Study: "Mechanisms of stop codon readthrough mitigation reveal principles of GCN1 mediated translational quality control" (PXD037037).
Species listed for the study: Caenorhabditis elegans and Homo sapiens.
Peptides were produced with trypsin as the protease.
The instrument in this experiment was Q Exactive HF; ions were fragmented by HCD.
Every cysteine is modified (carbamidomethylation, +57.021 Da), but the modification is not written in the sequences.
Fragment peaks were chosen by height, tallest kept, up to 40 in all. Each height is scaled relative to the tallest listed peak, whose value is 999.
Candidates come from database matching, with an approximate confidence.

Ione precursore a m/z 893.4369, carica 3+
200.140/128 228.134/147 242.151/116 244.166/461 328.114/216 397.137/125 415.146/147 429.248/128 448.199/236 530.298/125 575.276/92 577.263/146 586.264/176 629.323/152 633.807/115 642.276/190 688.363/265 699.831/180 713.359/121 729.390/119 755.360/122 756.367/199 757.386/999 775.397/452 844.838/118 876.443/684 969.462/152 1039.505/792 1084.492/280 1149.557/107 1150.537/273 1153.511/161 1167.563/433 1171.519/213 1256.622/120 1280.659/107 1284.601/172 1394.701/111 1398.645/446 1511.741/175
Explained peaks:
internal-LN-CO 200.14
internal-LN 228.13
internal-IQ 242.15
y2 244.17
internal-PDD 328.11
internal-PDDS 415.15
y4 429.25
y5 530.30
y11-H2O 2+ 575.28
b10-H2O 2+ 577.26
b10 2+ 586.26
b5 629.32
b11-H2O 2+ 633.81
internal-PDDSLN 642.28
y7 688.36
b12 2+ 699.83
a6 729.39
b13 2+ 756.37
b6 757.39
y8 775.40
y9 876.44
b8 969.46
y10 1039.51
b9 1084.49
y11-H2O 1149.56
y11-NH3 1150.54
b10-H2O 1153.51
y11 1167.56
b10 1171.52
y12 1280.66
b11 1284.60
y13 1394.70
b12 1398.65
b13 1511.74
Top hit: IERETQPDDSLNIQYTSGTTGQPK (prob. 99%)
PTMs: none; Monoisotopic mass: 2677.2831 Da; Precursor mass error: +2.1 ppm; Observed mass: 2677.289 Da